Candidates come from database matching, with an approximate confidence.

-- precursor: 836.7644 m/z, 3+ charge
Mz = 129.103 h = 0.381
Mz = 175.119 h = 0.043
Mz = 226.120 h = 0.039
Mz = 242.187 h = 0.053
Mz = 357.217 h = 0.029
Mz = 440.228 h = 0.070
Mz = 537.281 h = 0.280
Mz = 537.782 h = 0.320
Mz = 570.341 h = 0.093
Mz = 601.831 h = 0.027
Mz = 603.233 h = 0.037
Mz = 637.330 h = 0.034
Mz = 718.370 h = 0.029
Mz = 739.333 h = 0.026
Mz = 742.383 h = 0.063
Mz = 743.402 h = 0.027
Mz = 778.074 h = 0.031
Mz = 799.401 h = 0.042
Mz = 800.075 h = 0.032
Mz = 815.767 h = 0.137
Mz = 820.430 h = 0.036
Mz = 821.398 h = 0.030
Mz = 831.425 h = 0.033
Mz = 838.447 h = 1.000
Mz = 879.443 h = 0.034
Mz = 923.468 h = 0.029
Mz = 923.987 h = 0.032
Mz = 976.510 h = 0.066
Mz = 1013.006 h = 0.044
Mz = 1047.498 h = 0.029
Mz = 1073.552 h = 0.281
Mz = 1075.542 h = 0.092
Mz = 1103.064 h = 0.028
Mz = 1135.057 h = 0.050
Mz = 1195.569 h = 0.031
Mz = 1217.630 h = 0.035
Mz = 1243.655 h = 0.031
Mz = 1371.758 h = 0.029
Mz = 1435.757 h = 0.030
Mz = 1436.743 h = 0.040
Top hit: LKDKDGNEFM(+15.99)LKPPHGDGLPQR
Chance of being right: 0.90
Modifications: oxidation on M10
Formula: C109H174N32O34S
Monoisotopic mass: 2507.2591 Da
Precursor mass error: +4.9 ppm
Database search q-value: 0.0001
Protein match: Aconitate hydratase, mitochondrial (ACO1, P19414)
Residues: 511-532
Neutral mass: 2507.271 Da
Matched peaks: 175.119 = y1+, 570.341 = y5+, 742.383 = y7+, 879.443 = y8+, 440.228 = y8++, 976.510 = y9+, 1073.552 = y10+, 537.281 = y10++, 242.187 = b2+, 357.217 = b3+, 1047.498 = b9+, 718.370 = b12++, 537.782 = y10++ M+1

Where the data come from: Source organism: Saccharomyces cerevisiae. The sample: material: mitochondria; genotype: fmp40 deletion; method: Orbitrap Exploris 480, DDA positive mode. Proteins were proteolysed with trypsin. Which fragmentation method? HCD.